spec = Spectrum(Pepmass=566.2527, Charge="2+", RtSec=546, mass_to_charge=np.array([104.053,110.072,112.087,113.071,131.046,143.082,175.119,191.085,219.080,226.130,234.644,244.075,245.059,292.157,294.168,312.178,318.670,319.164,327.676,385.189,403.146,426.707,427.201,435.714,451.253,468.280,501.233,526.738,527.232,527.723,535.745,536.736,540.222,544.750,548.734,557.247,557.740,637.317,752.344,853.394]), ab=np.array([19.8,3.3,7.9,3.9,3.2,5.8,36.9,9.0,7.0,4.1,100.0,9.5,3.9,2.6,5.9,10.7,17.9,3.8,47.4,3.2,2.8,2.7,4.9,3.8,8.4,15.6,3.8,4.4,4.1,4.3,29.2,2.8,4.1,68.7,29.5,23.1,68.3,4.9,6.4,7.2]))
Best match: (carb)-SMTDADHRR, probability 90%
Chemical formula: C42H70N18O17S | Calculated mass: 1130.4887 Da | Error: +1.9 ppm | Bond coverage: 7 of 8 | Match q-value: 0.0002 | Neutral mass: 1130.491 Da | Order not shown by the fragments: H7-R8
Explained peaks: prec-NH3^2 = 557.740, y5^2 = 327.676, y1 = 175.119, prec-H2O^2 = 557.247, imm. M = 104.053, y5-H2O^2 = 318.670, y3 = 468.280, b2-H2O = 244.075, y3-NH3 = 451.253, imm. R-NH3 = 112.087, y7-NH3 = 853.394, y6-NH3 = 752.344, int. HR = 294.168, y7-NH3^2 = 427.201, y5-NH3 = 637.317, y8^2 = 501.233, y5-NH3^2 = 319.164, y7^2 = 435.714, imm. H = 110.072, y6^2 = 385.189, b1 = 131.046, int. TDAD = 403.146, y7-H2O^2 = 426.707, y4^2 = 292.157

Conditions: Sample origin: Candidatus Nitrospira inopinata. Protein digestion was performed with trypsin. Spectra were recorded on Q Exactive HF using HCD fragmentation.